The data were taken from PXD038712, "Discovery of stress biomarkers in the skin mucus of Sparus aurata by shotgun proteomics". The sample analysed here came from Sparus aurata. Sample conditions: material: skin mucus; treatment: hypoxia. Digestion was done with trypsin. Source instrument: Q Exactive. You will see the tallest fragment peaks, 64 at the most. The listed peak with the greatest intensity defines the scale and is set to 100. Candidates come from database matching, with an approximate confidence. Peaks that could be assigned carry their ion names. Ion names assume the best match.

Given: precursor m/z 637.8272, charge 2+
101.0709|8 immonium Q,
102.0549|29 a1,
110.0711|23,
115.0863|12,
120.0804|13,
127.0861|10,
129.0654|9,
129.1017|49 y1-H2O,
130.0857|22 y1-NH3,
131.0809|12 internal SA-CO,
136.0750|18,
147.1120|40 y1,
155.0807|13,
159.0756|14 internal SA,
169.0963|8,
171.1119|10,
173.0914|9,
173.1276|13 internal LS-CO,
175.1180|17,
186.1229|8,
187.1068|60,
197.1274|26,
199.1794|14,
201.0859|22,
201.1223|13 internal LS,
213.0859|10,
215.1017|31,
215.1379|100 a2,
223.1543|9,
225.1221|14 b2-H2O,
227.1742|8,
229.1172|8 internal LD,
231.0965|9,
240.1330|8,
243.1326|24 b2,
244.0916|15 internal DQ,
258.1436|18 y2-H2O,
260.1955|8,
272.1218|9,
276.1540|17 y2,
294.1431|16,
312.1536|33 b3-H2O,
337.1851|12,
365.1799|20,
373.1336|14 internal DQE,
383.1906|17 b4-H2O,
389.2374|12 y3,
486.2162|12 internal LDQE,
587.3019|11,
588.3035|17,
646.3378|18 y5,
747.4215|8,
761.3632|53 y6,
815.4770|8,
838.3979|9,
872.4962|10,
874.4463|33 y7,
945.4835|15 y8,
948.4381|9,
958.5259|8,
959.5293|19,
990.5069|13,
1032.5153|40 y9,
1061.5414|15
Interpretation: ELSALDQEIEK (confidence 99%)
PTMs: none
Formula: C54H91N13O22
Theoretical neutral mass: 1273.6402 Da
Mass error: -0.2 ppm
Matched intensity: 54%
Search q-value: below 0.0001
Protein match: 1-phosphatidylinositol 4,5-bisphosphate phosphodiesterase (PLCB3, A0A671Z1H4)
Species: Sparus aurata